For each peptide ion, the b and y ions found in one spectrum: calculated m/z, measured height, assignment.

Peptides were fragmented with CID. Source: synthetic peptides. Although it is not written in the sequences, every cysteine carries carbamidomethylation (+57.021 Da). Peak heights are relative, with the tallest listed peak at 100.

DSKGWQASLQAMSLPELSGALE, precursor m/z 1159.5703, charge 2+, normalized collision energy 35
476.235 | 4 <y5>
574.262 | 3 <b5>
589.319 | 4 <y6>
652.309 | 2 <b12 2+>
695.825 | 1 <b13 2+>
702.321 | 5 <b6>
718.362 | 2 <y7>
773.358 | 8 <b7>
800.893 | 5 <b15 2+>
815.415 | 100 <y8>
860.390 | 5 <b8>
865.414 | 2 <b16 2+>
921.956 | 2 <b17 2+>
928.499 | 19 <y9>
973.474 | 17 <b9>
993.983 | 2 <b19 2+>
1015.531 | 27 <y10>
1029.502 | 18 <b20 2+>
1058.541 | 8 <y20 2+>
1086.044 | 8 <b21 2+>
1101.532 | 20 <b10>
1146.571 | 9 <y11>
1172.569 | 4 <b11>
1217.608 | 10 <y12>
1303.610 | 24 <b12>
1345.667 | 9 <y13>
1390.642 | 13 <b13>
1458.751 | 5 <y14>
1503.726 | 49 <b14>
1545.783 | 4 <y15>
1600.779 | 2 <b15>
1616.820 | 3 <y16>
1729.821 | 2 <b16>
1744.879 | 1 <y17>
1842.906 | 3 <b17>
1930.958 | 3 <y18>

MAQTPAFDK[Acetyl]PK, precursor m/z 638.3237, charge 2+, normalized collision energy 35
203.085 | 1 <b2>
244.166 | 4 <y2>
331.143 | 9 <b3>
338.687 | 1 <y5 2+>
414.271 | 19 <y3>
422.732 | 5 <y7 2+>
432.191 | 30 <b4>
473.256 | 2 <y8 2+>
516.745 | 3 <b9 2+>
529.298 | 9 <y4>
537.285 | 15 <y9 2+>
565.271 | 2 <b10 2+>
572.803 | 5 <y10 2+>
600.281 | 3 <b6>
676.366 | 5 <y5>
747.404 | 4 <y6>
844.456 | 100 <y7>
862.376 | 8 <b8>
945.504 | 32 <y8>
1032.482 | 6 <b9>
1073.563 | 4 <y9>
1129.535 | 2 <b10>
1144.600 | 1 <y10>

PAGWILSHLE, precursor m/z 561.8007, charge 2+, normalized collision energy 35
169.097 | 10 <b2>
226.119 | 18 <b3>
261.145 | 16 <y2>
398.203 | 21 <y3>
412.198 | 58 <b4>
431.732 | 88 <b8 2+>
449.245 | 2 <y7 2+>
477.756 | 3 <y8 2+>
485.235 | 63 <y4>
488.274 | 43 <b9 2+>
513.274 | 2 <y9 2+>
525.282 | 59 <b5>
598.320 | 83 <y5>
638.366 | 38 <b6>
711.404 | 100 <y6>
725.398 | 9 <b7>
862.457 | 48 <b8>
897.483 | 13 <y7>
954.504 | 83 <y8>
975.541 | 6 <b9>
1025.542 | 18 <y9>

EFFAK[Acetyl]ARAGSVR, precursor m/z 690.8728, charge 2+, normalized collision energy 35
274.187 | 3 <y2>
277.118 | 7 <b2>
358.712 | 1 <y7 2+>
361.219 | 2 <y3>
418.241 | 11 <y4>
424.187 | 4 <b3>
443.764 | 3 <y8 2+>
446.737 | 1 <b7 2+>
479.283 | 5 <y9 2+>
489.278 | 28 <y5>
495.224 | 3 <b4>
552.817 | 9 <y10 2+>
603.817 | 4 <b11 2+>
626.352 | 100 <y11 2+>
645.379 | 2 <y6>
665.329 | 4 <b5>
716.416 | 3 <y7>
736.366 | 3 <b6>
892.468 | 13 <b7>
957.559 | 2 <y9>
963.505 | 3 <b8>
1020.526 | 5 <b9>
1104.627 | 1 <y10>
1107.558 | 7 <b10>
1206.627 | 36 <b11>

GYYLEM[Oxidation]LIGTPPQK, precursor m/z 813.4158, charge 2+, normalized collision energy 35
372.224 | 7 <y3>
384.155 | 3 <b3>
469.277 | 100 <y4>
570.325 | 12 <y5>
626.282 | 2 <b5>
627.346 | 37 <y6>
703.373 | 3 <y12 2+>
740.430 | 7 <y7>
773.317 | 7 <b6>
853.514 | 2 <y8>
886.401 | 7 <b7>
999.486 | 35 <b8>
1000.550 | 25 <y9>
1056.507 | 18 <b9>
1129.592 | 5 <y10>
1157.555 | 77 <b10>
1479.719 | 8 <b13>